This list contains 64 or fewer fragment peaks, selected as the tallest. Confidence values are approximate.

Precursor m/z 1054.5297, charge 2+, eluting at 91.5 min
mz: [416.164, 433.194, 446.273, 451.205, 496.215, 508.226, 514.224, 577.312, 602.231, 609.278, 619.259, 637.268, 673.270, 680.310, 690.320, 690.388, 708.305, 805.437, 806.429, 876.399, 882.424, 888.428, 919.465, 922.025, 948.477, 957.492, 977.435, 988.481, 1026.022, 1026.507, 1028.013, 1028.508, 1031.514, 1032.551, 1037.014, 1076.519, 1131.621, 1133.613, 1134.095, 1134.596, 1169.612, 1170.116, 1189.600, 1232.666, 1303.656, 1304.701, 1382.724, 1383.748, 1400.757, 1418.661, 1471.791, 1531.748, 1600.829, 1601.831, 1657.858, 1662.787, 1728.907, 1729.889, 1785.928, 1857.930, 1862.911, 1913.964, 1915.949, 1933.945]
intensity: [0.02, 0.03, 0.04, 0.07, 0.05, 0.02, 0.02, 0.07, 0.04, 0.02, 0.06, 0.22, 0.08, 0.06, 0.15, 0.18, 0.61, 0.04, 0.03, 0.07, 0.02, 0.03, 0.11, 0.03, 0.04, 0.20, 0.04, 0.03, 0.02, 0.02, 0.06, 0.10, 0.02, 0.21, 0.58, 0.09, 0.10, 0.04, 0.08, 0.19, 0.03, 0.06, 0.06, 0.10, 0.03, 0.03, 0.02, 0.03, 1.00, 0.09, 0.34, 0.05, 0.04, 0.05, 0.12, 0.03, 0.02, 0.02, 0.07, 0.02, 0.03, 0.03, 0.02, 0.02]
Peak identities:
* 446.273 = y4+
* 577.312 = y5+
* 919.465 = y8+
* 1032.551 = y9+
* 1131.621 = y10+
* 1232.666 = y11+
* 1400.757 = y13+
* 1471.791 = y14+
* 1600.829 = y15+
* 1657.858 = y16+
* 1728.907 = y17+
* 1785.928 = y18+
* 1913.964 = y20+
* 957.492 = y20++
* 1026.022 = y21++
* 451.205 = b6+
* 508.226 = b7+
* 637.268 = b8+
* 708.305 = b9+
* 876.399 = b11+
* 977.435 = b12+
* 1076.519 = b13+
* 1189.600 = b14+
* 1418.661 = b16+
* 1531.748 = b17+
* 1662.787 = b18+
* 882.424 = b19++
* 1862.911 = b20+
* 1933.945 = b21+
* 948.477 = y20-H2O++
* 433.194 = b6-H2O+
* 619.259 = b8-H2O+
* 1915.949 = b21-H2O+
* 609.278 = a8+
* 680.310 = a9+
* 1601.831 = y15+ M+1
Best hit: GHGAGAGEAPATVLNDIMTVAR
Conf.: near certain
Mods: none
Formula: C88H146N28O30S
Calculated mass: 2107.0480 Da
Mass error: -1.5 ppm
Matched intensity: 67%
Bond coverage: 18 of 21
Precursor neutral mass: 2107.045 Da

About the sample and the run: Peptides were produced with trypsin as the protease. Fragmentation: CID; instrument: LTQ Orbitrap Velos.